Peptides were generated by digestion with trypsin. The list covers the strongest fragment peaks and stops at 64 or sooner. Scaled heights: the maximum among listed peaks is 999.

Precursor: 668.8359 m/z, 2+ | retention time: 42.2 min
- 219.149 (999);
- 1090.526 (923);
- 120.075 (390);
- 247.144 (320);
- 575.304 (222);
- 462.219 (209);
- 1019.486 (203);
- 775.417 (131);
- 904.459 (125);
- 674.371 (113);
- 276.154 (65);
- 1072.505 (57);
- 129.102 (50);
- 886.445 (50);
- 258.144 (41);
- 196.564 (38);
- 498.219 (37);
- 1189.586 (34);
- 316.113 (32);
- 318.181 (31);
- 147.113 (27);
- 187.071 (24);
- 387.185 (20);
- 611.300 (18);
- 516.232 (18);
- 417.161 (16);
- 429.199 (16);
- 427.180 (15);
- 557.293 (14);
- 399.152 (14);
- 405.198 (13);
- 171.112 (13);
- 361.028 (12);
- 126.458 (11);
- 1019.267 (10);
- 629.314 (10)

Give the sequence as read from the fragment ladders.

The precursor's neutral mass is 1335.657 Da, given m/z 668.8359 and charge 2+.

The y ions, taken from the C-terminus, build up from water plus a proton (19.018):
y1 147.113: +128.095 = K
y2 276.154: +129.041 = E
y3 405.198: +129.044 = E
y4 462.219: +57.021 = G
y5 575.304: +113.085 = L/I
y6 674.371: +99.067 = V
y7 775.417: +101.046 = T
y8 904.459: +129.042 = E
y9 1019.486: +115.027 = D
y10 1090.526: +71.040 = A
y11 1189.586: +99.060 = V
Intact peptide (MH+) less the final y ion: 147.08 = F

b series, N-terminal residue first, counted from a proton (1.007):
b2 247.144: +246.137 = a gap, perhaps F + V
b3 318.181: +71.037 = A

The matched sequence, FVADETVLGEEK, has a theoretical mass of 1335.656 Da. These steps cannot tell L from I.

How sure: 0.99
Identified fragments: 147.113 y1 +K, 276.154 y2 +E, 405.198 y3 +E, 462.219 y4 +G, 575.304 y5 +L, 674.371 y6 +V, 775.417 y7 +T, 904.459 y8 +E, 1019.486 y9 +D, 1090.526 y10 +A, 1189.586 y11 +V, 247.144 b2 +FV, 318.181 b3 +A, 129.102 y1-H2O, 258.144 y2-H2O, 387.185 y3-H2O, 557.293 y5-H2O, 886.445 y8-H2O, 1072.505 y10-H2O, 219.149 a2, 171.112 int(VA), 187.071 int(AD), 316.113 int(ADE), 417.161 int(ADET), 429.199 int(LGEE)